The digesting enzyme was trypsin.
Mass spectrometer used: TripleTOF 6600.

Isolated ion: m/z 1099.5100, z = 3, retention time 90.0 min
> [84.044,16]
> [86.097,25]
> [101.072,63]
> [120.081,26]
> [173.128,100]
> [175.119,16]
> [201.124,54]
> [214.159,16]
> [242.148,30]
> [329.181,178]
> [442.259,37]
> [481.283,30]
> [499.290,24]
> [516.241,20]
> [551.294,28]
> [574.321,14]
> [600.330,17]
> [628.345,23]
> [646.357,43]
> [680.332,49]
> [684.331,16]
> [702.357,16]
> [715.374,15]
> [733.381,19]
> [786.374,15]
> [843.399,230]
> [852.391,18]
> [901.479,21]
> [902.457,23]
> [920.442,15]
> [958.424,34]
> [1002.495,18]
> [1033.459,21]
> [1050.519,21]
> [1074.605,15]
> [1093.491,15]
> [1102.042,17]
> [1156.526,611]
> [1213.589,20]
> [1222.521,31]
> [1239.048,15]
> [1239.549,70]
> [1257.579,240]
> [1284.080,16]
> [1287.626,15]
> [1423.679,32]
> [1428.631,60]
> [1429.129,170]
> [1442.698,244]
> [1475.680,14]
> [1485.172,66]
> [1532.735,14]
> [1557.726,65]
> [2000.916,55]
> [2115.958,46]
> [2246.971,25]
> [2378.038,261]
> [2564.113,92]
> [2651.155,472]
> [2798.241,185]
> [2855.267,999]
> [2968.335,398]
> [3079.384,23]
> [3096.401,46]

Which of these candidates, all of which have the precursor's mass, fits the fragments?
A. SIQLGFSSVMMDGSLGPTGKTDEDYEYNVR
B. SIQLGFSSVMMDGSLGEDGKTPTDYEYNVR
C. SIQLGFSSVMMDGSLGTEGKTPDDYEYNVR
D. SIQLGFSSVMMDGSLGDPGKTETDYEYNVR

B
Ion types: b and y; matched: 23 for A, 27 for B, 23 for C and 24 for D.

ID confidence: good, 95%
Peak assignments: [(2855.267, "y(26)"), (1156.526, "y(9)"), (2651.155, "y(24)"), (2968.335, "y(27)"), (2378.038, "y(21)"), (1442.698, "y(12)"), (1257.579, "y(10)"), (843.399, "y(6)"), (2798.241, "y(25)"), (329.181, "b(3)"), (173.128, "a(2)"), (2564.113, "y(23)"), (1239.549, "y(10)-H2O"), (1557.726, "y(13)"), (101.072, "imm. Q"), (2000.916, "y(18)"), (201.124, "b(2)"), (680.332, "y(5)"), (3096.401, "y(28)"), (2115.958, "y(19)"), (646.357, "b(6)"), (442.259, "b(4)"), (958.424, "y(7)"), (481.283, "b(5)-H2O"), (242.148, "internal-IQ"), (551.294, "y(4)"), (120.081, "imm. F"), (86.097, "imm. L/I"), (2246.971, "y(20)"), (499.290, "b(5)"), (3079.384, "y(28)-NH3"), (628.345, "b(6)-H2O"), (902.457, "b(9)-NH3"), (901.479, "b(9)-H2O"), (1050.519, "b(10)"), (733.381, "b(7)"), (684.331, "y(11)-H2O 2+"), (175.119, "y(1)"), (84.044, "imm. E-H2O"), (1239.048, "y(22) 2+"), (1093.491, "precursor-H2O 3+"), (715.374, "b(7)-H2O"), (1475.680, "y(27)-H2O 2+")]